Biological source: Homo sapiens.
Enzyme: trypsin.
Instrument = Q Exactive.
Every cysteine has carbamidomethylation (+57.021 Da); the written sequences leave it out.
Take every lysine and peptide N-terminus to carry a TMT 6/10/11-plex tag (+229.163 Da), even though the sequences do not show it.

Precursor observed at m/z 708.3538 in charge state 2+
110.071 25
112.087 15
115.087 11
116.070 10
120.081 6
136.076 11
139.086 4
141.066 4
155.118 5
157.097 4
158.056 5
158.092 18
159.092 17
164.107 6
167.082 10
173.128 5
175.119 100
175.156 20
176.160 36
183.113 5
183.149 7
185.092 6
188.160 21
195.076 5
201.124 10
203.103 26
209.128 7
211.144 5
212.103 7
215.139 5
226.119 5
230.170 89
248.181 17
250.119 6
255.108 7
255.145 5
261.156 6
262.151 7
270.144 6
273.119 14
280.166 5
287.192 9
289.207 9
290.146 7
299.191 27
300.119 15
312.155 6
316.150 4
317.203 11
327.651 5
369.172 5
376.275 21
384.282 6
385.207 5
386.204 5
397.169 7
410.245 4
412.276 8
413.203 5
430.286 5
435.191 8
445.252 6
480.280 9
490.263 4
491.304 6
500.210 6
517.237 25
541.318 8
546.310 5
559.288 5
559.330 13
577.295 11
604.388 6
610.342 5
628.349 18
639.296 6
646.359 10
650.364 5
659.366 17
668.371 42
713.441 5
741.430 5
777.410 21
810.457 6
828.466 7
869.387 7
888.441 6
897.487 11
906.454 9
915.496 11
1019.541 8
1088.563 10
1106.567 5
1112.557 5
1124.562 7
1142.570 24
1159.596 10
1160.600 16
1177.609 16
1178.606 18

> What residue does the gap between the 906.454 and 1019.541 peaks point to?
The difference is 113.087, which corresponds to leucine or isoleucine (L/I), residue mass 113.084.

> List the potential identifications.
S(ph)LESISSIDR (confident)

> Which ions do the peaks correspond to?
112.087 Imm-R-NH3, 158.092 y1-NH3, 175.119 y1, 230.170 tag ion, 273.119 y2-NH3, 290.146 y2, 316.150 SID internal, 369.172 a1, 386.204 y3-NH3, 397.169 b1, 412.276 b2-H3PO4, 490.263 y4, 541.318 b3-H3PO4, 559.288 y5-H2O, 577.295 y5, 628.349 b4-H3PO4, 639.296 b3, 659.366 precursor-H3PO4++, 741.430 b5-H3PO4, 777.410 y7, 828.466 b6-H3PO4, 888.441 y8-H2O, 906.454 y8, 915.496 b7-H3PO4, 1019.541 y9

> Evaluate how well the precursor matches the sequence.
Calculated m/z 708.3527 implies an error of +1.6 ppm.

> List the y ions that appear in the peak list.
y1, y2, y4, y5, y7, y8 and y9.